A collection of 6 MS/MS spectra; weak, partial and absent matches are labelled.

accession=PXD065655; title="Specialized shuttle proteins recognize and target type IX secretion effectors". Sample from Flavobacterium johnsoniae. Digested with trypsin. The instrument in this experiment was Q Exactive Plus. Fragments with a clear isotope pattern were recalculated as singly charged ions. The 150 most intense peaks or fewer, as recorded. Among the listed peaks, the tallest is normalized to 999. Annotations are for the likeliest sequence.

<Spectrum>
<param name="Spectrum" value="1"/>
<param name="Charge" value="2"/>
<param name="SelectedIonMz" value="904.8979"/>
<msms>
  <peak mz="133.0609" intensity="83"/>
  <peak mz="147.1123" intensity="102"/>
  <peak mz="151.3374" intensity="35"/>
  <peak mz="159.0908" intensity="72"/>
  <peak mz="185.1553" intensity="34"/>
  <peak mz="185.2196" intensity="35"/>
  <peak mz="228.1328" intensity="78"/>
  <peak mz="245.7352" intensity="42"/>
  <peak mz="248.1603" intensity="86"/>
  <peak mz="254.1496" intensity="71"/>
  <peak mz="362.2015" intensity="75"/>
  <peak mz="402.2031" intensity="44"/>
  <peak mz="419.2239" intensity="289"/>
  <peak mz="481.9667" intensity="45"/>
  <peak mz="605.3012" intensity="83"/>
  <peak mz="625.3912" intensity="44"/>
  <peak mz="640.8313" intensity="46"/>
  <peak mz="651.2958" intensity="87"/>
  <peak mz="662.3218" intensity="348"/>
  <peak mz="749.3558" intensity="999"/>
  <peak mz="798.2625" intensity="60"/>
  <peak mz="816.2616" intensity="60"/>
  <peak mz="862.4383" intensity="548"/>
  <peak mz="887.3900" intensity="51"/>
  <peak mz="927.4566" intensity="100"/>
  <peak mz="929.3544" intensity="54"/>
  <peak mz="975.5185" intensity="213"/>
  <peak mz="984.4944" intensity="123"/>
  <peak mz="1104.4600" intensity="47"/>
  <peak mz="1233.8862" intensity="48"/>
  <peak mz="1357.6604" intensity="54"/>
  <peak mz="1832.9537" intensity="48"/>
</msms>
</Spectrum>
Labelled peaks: nothing assigned
Best hit: no peptide assigned

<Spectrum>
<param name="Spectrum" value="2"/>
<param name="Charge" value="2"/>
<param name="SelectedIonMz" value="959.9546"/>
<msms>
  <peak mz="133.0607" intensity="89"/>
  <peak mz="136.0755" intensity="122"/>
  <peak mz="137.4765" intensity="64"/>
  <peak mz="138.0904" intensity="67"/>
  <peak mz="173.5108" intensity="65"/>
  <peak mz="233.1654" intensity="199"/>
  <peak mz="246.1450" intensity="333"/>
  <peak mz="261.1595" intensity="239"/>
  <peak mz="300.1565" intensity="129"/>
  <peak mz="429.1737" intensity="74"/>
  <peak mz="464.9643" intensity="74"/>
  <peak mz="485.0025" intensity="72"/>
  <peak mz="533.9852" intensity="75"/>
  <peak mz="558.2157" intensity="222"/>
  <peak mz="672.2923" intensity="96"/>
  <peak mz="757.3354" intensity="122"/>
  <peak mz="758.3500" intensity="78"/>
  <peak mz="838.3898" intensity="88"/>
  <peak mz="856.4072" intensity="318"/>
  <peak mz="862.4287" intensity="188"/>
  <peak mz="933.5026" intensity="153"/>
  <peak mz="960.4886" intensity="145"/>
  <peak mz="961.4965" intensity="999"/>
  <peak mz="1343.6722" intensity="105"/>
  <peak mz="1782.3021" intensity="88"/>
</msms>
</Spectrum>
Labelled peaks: nothing assigned
Best hit: no peptide assigned

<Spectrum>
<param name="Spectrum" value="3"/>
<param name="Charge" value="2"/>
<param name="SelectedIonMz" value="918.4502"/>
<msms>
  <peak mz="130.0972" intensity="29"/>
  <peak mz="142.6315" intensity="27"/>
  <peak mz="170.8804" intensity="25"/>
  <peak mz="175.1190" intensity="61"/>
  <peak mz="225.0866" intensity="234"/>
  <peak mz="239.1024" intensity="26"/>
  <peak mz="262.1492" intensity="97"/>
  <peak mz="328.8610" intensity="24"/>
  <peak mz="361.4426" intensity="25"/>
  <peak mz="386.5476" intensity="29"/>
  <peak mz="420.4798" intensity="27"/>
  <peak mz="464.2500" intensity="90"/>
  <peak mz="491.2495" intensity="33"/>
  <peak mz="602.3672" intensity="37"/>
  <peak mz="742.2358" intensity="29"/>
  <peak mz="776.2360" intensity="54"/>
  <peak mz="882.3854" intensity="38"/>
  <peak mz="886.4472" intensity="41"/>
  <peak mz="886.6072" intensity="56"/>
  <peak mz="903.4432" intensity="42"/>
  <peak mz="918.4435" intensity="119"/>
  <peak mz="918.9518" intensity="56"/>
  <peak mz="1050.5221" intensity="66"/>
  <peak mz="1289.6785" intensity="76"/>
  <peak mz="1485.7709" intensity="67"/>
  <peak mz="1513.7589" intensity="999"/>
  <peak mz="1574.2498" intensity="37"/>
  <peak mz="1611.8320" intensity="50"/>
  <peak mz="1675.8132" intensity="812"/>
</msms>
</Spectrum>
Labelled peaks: nothing assigned
Best hit: none found

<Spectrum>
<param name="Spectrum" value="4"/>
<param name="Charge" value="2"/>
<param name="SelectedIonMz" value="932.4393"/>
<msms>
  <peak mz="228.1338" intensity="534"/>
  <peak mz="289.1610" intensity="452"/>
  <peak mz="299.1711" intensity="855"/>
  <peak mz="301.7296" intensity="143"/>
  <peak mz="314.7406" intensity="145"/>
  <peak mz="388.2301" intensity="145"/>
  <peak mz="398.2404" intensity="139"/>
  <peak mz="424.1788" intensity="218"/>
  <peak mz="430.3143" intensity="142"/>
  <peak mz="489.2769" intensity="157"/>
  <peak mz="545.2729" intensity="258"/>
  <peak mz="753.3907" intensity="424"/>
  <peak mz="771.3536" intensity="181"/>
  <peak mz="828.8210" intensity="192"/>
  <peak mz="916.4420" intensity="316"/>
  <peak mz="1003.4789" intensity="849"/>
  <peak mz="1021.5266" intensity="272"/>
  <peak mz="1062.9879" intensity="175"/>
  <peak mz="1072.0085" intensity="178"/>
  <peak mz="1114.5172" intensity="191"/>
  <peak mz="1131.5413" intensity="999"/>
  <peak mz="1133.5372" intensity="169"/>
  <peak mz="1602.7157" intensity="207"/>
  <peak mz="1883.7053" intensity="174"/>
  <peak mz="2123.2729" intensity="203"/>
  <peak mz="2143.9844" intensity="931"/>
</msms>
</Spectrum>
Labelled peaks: nothing assigned
Best hit: unidentified

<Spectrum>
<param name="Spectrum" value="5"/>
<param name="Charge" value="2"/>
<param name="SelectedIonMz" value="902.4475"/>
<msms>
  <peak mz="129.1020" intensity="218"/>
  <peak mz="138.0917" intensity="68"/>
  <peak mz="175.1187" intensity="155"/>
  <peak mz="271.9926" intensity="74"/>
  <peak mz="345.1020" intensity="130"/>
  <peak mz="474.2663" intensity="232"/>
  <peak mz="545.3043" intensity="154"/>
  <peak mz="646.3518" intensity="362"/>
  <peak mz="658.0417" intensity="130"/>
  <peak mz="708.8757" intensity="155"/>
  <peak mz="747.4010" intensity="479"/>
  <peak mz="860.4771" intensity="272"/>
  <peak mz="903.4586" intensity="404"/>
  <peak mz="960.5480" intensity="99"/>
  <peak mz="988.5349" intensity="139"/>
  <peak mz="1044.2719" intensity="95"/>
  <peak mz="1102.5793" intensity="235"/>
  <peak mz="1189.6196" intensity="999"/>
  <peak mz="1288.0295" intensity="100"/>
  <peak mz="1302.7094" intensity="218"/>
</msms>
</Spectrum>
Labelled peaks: nothing assigned
Best hit: none found

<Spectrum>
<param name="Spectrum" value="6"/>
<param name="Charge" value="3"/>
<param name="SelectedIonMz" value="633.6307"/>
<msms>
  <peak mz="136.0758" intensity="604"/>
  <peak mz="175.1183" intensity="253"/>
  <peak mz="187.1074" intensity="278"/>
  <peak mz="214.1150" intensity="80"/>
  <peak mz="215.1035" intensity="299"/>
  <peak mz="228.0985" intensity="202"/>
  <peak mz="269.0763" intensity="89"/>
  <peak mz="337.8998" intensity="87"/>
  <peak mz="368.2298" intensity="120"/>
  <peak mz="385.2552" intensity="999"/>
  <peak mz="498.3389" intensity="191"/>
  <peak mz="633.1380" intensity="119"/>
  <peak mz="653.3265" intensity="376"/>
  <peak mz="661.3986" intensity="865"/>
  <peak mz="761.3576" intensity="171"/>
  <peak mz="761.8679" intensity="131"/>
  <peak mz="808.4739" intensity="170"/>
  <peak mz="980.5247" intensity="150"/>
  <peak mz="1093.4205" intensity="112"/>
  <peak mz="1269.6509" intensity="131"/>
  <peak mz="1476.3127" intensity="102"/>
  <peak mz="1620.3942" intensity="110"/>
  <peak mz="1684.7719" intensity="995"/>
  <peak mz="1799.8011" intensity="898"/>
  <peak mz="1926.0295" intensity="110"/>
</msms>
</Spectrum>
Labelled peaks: nothing assigned
Best hit: none found